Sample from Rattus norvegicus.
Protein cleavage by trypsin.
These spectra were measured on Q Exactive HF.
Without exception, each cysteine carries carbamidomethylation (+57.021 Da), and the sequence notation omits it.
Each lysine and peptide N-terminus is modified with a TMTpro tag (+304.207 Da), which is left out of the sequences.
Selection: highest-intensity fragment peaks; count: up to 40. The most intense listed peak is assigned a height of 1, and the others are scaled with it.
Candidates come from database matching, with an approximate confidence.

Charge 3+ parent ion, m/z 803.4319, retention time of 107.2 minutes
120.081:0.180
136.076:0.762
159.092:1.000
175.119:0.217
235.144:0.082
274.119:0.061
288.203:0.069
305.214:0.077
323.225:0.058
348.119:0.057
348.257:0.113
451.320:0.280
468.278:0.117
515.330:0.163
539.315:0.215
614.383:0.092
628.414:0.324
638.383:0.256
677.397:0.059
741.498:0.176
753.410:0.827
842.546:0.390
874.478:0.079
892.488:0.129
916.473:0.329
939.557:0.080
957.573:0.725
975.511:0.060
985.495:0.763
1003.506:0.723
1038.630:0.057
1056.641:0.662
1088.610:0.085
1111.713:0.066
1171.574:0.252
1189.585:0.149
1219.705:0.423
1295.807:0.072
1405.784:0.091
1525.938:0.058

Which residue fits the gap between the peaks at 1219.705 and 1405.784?
A difference of 186.079 is observed; it matches tryptophan (W), residue mass 186.079.

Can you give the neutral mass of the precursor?
That works out to 2407.274 Da: (m/z − 1.00728) × 3.

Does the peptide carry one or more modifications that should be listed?
Nope.

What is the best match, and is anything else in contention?
YAVDYSWYVDTILNLIR [99%]

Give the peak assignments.
- imm(W), 159.092
- b(4), 753.410
- b(6)-H2O, 985.495
- imm(Y), 136.076
- y(8), 957.573
- b(6), 1003.506
- y(9), 1056.641
- y(10), 1219.705
- y(7), 842.546
- b(5), 916.473
- y(5), 628.414
- b(3), 638.383
- b(7)-H2O, 1171.574
- y(1), 175.119
- b(2), 539.315
- y(6), 741.498
- y(4), 515.330
- b(7), 1189.585
- b(1), 468.278
- y(11), 1405.784
- y(8)-H2O, 939.557
- whole tag, 305.214
- y(2), 288.203
- SW internal, 274.119
- a(6), 975.511
- y(9)-H2O, 1038.630

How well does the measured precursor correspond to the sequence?
A theoretical m/z of 803.4322 puts the error at -0.4 ppm.

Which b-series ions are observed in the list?
b1, b2, b3, b4, b5, b6 and b7.